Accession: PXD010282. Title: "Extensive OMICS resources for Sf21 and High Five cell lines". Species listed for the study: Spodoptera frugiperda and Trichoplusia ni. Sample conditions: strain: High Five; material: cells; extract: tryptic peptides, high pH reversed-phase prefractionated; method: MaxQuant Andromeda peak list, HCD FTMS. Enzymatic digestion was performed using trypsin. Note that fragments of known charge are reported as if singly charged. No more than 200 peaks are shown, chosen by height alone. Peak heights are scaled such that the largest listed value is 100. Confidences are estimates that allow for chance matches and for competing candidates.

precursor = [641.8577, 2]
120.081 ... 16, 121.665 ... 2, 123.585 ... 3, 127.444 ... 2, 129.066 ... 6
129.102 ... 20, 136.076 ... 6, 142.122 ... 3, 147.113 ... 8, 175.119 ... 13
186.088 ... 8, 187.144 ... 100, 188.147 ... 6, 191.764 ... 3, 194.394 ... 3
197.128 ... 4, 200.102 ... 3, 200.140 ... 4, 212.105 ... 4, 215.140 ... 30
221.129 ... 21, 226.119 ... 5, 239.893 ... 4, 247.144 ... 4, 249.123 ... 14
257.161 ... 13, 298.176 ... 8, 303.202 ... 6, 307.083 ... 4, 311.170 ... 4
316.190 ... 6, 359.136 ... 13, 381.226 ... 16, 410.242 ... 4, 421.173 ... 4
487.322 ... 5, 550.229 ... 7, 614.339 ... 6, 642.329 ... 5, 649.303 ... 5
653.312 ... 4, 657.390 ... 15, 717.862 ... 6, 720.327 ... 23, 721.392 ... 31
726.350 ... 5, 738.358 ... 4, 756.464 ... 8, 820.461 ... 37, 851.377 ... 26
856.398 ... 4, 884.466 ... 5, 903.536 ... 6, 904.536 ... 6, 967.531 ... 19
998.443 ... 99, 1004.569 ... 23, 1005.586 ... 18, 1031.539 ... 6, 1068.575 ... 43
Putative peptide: TITFVSM(ox)LAGVK [near certain, 99%]
Precursor mass error: +0.5 ppm
Matched intensity: 53%
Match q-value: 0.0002
Protein: Pyrroline-5-carboxylate reductase (LOC113496805, A0A7E5VUL6)
Position in protein: 96-107
Measured neutral mass: 1281.701 Da
Identified fragments: Imm-F = 120.081; AG internal = 129.066; y1-H2O+ = 129.102; y1+ = 147.113; a2+ = 187.144; a2+ 13C = 188.147; b2-H2O+ = 197.128; b2+ = 215.140; TF-CO internal = 221.129; FV internal = 247.144; TF internal = 249.123; b3-H2O+ = 298.176; y3+ = 303.202; b3+ = 316.190; y5+ = 487.322; y7-CH4SO+ = 657.390; y7+ = 721.392; y8-CH4SO+ = 756.464; y8+ = 820.461; y9-CH4SO+ = 903.536; y9-CH4SO+ 13C = 904.536; y9+ = 967.531; y10+ = 1068.575